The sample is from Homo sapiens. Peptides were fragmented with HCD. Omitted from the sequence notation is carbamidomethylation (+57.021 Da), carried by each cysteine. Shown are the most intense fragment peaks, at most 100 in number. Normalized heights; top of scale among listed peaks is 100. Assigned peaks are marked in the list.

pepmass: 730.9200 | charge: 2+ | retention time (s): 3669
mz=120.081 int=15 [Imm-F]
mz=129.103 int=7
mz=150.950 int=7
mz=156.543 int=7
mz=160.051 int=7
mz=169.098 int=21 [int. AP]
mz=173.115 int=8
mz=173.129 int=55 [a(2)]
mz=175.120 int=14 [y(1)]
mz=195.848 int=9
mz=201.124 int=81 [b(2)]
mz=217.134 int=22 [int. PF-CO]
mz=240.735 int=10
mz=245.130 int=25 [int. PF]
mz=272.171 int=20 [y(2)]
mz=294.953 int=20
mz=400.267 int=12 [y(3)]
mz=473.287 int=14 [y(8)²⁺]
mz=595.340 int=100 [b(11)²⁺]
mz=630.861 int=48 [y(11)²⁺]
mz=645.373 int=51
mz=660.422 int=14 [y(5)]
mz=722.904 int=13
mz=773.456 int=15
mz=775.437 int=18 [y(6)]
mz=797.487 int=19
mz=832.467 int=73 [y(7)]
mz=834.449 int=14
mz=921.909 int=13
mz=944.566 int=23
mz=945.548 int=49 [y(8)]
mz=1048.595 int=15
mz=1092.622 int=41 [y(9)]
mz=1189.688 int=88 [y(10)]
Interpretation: SLAPFLGDFLKPR
Chance of being right: 99%
Molecular formula: C70H109N17O17; Monoisotopic mass: 1459.8187 Da; Mass error: +4.6 ppm; Backbone bonds with an ion: 10 of 12; Protein match: Small RNA 2'-O-methyltransferase (HENMT1, Q5T8I9); Neutral mass: 1459.825 Da; Order taken from the database: S1-L2, F9-L10